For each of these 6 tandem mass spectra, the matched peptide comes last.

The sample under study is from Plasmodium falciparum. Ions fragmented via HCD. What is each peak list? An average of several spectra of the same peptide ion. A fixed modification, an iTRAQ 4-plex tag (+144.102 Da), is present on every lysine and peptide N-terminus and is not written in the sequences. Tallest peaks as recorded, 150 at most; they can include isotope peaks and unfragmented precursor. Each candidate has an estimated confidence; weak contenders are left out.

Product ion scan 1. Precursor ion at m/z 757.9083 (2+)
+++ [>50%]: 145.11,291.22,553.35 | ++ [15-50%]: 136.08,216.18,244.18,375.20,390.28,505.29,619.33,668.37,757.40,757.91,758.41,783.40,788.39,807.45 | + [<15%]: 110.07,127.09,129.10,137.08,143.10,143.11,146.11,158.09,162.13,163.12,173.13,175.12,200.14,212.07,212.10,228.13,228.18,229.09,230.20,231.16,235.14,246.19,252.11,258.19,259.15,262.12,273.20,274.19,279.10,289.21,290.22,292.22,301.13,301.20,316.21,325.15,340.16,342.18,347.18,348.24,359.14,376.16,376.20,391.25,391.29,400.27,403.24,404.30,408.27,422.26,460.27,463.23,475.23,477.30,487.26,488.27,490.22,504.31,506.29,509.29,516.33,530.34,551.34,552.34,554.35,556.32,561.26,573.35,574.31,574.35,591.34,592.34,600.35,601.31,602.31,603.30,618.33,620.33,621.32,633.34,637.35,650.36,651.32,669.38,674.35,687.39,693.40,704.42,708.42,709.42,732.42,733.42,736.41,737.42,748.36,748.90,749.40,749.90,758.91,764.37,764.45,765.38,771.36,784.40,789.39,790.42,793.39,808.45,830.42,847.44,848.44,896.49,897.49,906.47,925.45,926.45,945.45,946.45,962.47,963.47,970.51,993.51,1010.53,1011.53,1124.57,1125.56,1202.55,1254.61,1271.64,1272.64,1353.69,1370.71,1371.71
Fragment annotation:
mz,ion
291.22,y(1)
145.11,whole tag
553.35,y(3)
390.28,y(2)
757.91,precursor^2+
619.33,b(4)
136.08,Imm-Y
668.37,y(4)
758.41,precursor^2+ isotope
783.40,y(5)
244.18,b(1)
505.29,b(3)
216.18,a(1)
554.35,y(3) isotope
962.47,b(7)
620.33,b(4) isotope
749.40,precursor-17^2+
732.42,b(5)
292.22,y(1) isotope
669.38,y(4) isotope
896.49,y(6)
847.44,b(6)
591.34,a(4)
749.90,precursor-17^2+ isotope
758.91,precursor^2+ 2nd isotope
784.40,y(5) isotope
748.90,precursor-18^2+
1271.64,y(9)
391.29,y(2) isotope
963.47,b(7) isotope
1010.53,y(7)
376.16,FNN internal
262.12,FN internal
477.30,a(3)
229.09,NN internal
391.25,b(2)
945.45,b(7)-17
228.13,NI internal
733.42,b(5) isotope
1124.57,y(8)
200.14,NI-28 internal
897.49,y(6) isotope
1125.56,y(8) isotope
704.42,a(5)
506.29,b(3) isotope
1272.64,y(9) isotope
848.44,b(6) isotope
274.19,y(1)-17
830.42,b(6)-17
342.18,NNI internal
621.32,b(4) 2nd isotope
650.36,y(4)-18
273.20,y(1)-18
1011.53,y(7) isotope
137.08,Imm-Y isotope
279.10,DY internal
592.34,a(4) isotope
146.11,whole tag isotope
946.45,b(7)-17 isotope
993.51,y(7)-17
1254.61,y(9)-17
Match: VFNNIDDYVK (99%)
Calculated monoisotopic mass: 1513.8020 Da

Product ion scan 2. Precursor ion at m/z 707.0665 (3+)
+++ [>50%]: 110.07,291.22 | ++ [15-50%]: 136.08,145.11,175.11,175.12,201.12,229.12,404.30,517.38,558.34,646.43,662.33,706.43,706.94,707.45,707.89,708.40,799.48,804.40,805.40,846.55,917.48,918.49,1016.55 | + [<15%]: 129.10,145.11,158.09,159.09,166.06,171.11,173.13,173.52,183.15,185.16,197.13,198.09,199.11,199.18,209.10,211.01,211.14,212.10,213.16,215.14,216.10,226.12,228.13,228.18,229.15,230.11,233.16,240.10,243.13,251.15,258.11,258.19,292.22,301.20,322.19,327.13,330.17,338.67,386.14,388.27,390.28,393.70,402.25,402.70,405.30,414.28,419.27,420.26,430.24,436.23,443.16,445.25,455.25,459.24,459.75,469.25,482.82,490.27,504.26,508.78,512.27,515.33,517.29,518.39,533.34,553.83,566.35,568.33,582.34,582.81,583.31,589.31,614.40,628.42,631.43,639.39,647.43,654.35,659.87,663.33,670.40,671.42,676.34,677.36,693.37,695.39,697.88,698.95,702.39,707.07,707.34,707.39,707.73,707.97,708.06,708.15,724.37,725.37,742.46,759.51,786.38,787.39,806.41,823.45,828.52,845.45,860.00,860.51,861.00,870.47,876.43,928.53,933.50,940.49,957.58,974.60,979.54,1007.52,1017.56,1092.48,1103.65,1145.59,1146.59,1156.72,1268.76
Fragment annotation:
mz,ion
291.22,y(1)
804.40,b(6)
404.30,y(2)
917.48,b(7)
646.43,y(4)
517.38,y(3)
145.11,whole tag
918.49,b(7) isotope
805.40,b(6) isotope
846.55,y(6)
1016.55,b(8)
759.51,y(5)
589.31,b(4)
928.53,y(15)-18^2+
292.22,y(1) isotope
647.43,y(4) isotope
405.30,y(2) isotope
628.42,y(4)-18
676.34,b(5)
1145.59,b(9)
330.17,SIE internal
1017.56,b(8) isotope
957.58,y(7)-17
707.07,precursor^3+
1103.65,y(8)
518.39,y(3) isotope
974.60,y(7)
1146.59,b(9) isotope
Match: TQTNSQIVEQSIELLK (99%)
Calculated monoisotopic mass: 2118.1776 Da

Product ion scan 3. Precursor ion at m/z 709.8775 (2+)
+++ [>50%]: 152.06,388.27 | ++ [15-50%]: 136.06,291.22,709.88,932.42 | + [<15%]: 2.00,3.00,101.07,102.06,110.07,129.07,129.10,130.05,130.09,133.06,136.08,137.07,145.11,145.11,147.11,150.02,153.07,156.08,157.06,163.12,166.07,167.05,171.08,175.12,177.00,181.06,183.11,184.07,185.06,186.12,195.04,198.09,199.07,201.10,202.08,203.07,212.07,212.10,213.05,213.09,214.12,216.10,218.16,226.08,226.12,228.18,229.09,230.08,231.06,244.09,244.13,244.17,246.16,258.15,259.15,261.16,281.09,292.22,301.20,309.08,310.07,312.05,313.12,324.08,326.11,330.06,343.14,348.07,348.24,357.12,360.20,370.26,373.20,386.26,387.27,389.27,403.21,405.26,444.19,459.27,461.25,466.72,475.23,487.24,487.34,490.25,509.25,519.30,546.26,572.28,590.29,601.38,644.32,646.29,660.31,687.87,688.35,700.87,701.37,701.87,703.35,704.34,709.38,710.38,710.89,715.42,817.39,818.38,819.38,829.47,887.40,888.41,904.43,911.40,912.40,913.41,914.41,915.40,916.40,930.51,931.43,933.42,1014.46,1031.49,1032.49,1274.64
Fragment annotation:
mz,ion
388.27,y(2)
709.88,precursor^2+
291.22,y(1)
932.42,b(7)
710.38,precursor^2+ isotope
389.27,y(2) isotope
229.09,NN internal
701.37,precursor-17^2+
1031.49,b(8)
145.11,whole tag
818.38,b(6)
933.42,b(7) isotope
915.40,b(7)-17
704.34,b(5)
590.29,b(4)
701.87,precursor-17^2+ isotope
710.89,precursor^2+ 2nd isotope
226.08,NE-18 internal
700.87,precursor-18^2+
572.28,b(4)-18
244.09,NE internal
102.06,Imm-E
1032.49,b(8) isotope
487.34,y(3)
246.16,b(1)
360.20,b(2)
461.25,a(3)
216.10,TN internal
218.16,a(1)
904.43,a(7)
819.38,b(6) isotope
1014.46,b(8)-17
186.12,NV-28 internal
292.22,y(1) isotope
829.47,y(6)
914.41,b(7)-18
916.40,b(7)-17 isotope
930.51,y(7)
343.14,NNN internal
601.38,y(4)
370.26,y(2)-18
715.42,y(5)
198.09,TN-18 internal
201.10,NN-28 internal
214.12,NV internal
444.19,TNNN internal
Match: TNETNNNVPK (99%)
Calculated monoisotopic mass: 1417.7405 Da

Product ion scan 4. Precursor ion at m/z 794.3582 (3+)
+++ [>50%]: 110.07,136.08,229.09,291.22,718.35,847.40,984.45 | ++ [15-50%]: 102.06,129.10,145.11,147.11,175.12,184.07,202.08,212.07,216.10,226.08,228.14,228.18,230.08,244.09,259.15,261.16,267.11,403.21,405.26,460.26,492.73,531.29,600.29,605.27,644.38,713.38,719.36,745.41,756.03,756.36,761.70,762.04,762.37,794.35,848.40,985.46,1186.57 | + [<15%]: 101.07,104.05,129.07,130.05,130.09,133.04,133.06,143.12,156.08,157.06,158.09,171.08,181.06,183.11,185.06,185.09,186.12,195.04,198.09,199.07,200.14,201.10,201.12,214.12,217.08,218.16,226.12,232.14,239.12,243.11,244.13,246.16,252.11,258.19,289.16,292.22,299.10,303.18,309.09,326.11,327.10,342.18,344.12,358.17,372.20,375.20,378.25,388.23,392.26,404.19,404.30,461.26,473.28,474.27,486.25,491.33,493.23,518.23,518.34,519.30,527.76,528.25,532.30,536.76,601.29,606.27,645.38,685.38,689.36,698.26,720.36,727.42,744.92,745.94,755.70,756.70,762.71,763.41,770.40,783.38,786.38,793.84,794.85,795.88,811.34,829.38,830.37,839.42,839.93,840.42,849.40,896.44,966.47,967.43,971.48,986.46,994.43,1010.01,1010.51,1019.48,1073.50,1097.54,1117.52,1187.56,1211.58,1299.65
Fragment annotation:
mz,ion
110.07,Imm-H
984.45,y(8)
847.40,y(7)
718.35,y(6)
403.21,y(3)
145.11,whole tag
492.73,y(8)^2+
605.27,y(5)
600.29,b(5)-98
985.46,y(8) isotope
175.12,y(1)
761.70,precursor-98^3+
762.37,precursor-98^3+ 2nd isotope
848.40,y(7) isotope
713.38,b(6)-98
719.36,y(6) isotope
762.04,precursor-98^3+ isotope
102.06,Imm-E
1186.57,b(11)-98
246.16,b(1)
493.23,y(8)^2+ isotope
829.38,y(7)-18
783.38,b(14)-98^2+
849.40,y(7) 2nd isotope
1187.56,b(11)-98 isotope
770.40,b(7)-98
372.20,b(3)-98
218.16,a(1)
289.16,y(2)
1097.54,y(9)
344.12,DNN internal
1299.65,b(12)-98
606.27,y(5) isotope
971.48,b(9)-98
986.46,y(8) 2nd isotope
601.29,b(5)-98 isotope
830.37,y(7)-17
698.26,b(5)
342.18,NNI internal
762.71,precursor-98^3+ 3rd isotope
158.09,y(1)-17
518.23,y(4)
720.36,y(6) 2nd isotope
486.25,b(4)-98
303.18,b(2)
1211.58,y(10)
1019.48,y(19)-98^2+
967.43,y(8)-17
Match: TGS(ph)NNIGSNTNIHELSDNNR (95%)
Calculated monoisotopic mass: 2380.0526 Da

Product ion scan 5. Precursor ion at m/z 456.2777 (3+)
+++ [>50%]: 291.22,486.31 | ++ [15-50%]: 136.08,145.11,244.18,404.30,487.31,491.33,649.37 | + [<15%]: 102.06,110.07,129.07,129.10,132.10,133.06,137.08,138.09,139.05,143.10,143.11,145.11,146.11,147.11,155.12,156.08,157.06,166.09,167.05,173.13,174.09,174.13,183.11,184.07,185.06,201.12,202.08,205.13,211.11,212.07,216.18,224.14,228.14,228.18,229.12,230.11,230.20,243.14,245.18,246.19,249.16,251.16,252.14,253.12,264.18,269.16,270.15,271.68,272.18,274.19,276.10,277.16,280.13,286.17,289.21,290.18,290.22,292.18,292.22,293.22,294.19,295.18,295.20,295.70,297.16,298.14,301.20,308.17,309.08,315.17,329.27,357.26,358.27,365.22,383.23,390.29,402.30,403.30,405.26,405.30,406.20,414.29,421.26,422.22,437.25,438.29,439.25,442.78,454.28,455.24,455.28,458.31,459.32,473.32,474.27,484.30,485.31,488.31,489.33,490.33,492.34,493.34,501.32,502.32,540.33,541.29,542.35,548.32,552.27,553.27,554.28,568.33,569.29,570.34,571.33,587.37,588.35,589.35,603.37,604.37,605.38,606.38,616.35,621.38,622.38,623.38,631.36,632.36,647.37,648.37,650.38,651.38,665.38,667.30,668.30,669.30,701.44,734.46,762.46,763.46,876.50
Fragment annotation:
mz,ion
291.22,y(1)
486.31,b(3)
136.08,Imm-Y
649.37,b(4)
404.30,y(2)
491.33,y(3)
145.11,whole tag
244.18,b(1)
487.31,b(3) isotope
605.38,y(4)
357.26,b(2)
621.38,a(4)
588.35,y(4)-17
292.22,y(1) isotope
650.38,b(4) isotope
458.31,a(3)
216.18,a(1)
173.13,SI-28 internal
492.34,y(3) isotope
202.08,NS internal
183.11,SI-18 internal
405.30,y(2) isotope
587.37,y(4)-18
622.38,a(4) isotope
606.38,y(4) isotope
589.35,y(4)-17 isotope
762.46,b(5)
174.09,NS-28 internal
184.07,NS-18 internal
137.08,Imm-Y isotope
473.32,y(3)-18
488.31,b(3) 2nd isotope
228.14,LN internal
358.27,b(2) isotope
631.36,b(4)-18
459.32,a(3) isotope
651.38,b(4) 2nd isotope
249.16,YL-28 internal
297.16,LNS-18 internal
245.18,b(1) isotope
406.20,LEY internal
102.06,Imm-E
274.19,y(1)-17
763.46,b(5) isotope
201.12,SI internal
329.27,a(2)
243.14,LE internal
294.19,y(4)-18^2+
315.17,LNS internal
701.44,y(5)-17
734.46,a(5)
876.50,b(6)
277.16,YL internal
293.22,y(1) 2nd isotope
146.11,whole tag isotope
623.38,a(4) 2nd isotope
632.36,b(4)-18 isotope
174.13,SI-28 internal isotope
493.34,y(3) 2nd isotope
Match: VLEYLNSIK (99%)
Calculated monoisotopic mass: 1365.8111 Da

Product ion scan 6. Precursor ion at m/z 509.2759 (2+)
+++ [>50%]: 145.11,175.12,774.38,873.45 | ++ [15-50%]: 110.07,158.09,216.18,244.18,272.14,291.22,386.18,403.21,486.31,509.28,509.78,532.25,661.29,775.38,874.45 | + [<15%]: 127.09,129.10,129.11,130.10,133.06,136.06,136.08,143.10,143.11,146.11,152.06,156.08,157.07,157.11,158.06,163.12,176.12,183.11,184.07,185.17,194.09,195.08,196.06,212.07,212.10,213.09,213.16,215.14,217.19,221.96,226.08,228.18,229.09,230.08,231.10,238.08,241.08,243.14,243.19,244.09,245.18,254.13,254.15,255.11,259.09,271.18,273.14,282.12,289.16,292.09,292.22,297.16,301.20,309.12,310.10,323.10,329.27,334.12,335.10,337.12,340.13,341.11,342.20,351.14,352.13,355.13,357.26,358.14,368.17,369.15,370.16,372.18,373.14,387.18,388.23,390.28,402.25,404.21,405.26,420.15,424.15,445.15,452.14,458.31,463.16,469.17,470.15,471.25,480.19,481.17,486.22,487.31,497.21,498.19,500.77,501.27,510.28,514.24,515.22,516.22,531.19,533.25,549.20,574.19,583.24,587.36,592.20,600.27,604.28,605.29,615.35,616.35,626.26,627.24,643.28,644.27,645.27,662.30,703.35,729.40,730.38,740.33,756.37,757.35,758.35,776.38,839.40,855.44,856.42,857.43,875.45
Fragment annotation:
mz,ion
145.11,whole tag
774.38,y(6)
175.12,y(1)
532.25,y(4)
775.38,y(6) isotope
403.21,y(3)
244.18,b(1)
509.28,precursor^2+
661.29,y(5)
216.18,a(1)
386.18,y(3)-17
272.14,y(2)-17
509.78,precursor^2+ isotope
158.09,y(1)-17
486.31,b(3)
243.14,LE internal
662.30,y(5) isotope
615.35,b(4)
289.16,y(2)
357.26,b(2)
533.25,y(4) isotope
757.35,y(6)-17
229.09,NN internal
643.28,y(5)-18
241.08,EE-18 internal
515.22,y(4)-17
644.27,y(5)-17
226.08,EN-18 internal
355.13,EEN-18 internal
215.14,LE-28 internal
259.09,EE internal
729.40,b(5)
514.24,y(4)-18
404.21,y(3) isotope
758.35,y(6)-17 isotope
616.35,b(4) isotope
776.38,y(6) 2nd isotope
372.18,LEE internal
244.09,EN internal
458.31,a(3)
510.28,precursor^2+ 2nd isotope
500.77,precursor-17^2+
487.31,b(3) isotope
387.18,y(3)-17 isotope
157.11,y(1)-18
245.18,b(1) isotope
340.13,ENN-18 internal
176.12,y(1) isotope
217.19,a(1) isotope
146.11,whole tag isotope
756.37,y(6)-18
501.27,precursor-17^2+ isotope
358.14,ENN internal
273.14,y(2)-17 isotope
373.14,EEN internal
516.22,y(4)-17 isotope
129.11,Imm-R
587.36,a(4)
486.22,LEEN internal
329.27,a(2)
231.10,EE-28 internal
645.27,y(5)-17 isotope
Match: VLEENNR (99%)
Calculated monoisotopic mass: 1016.5373 Da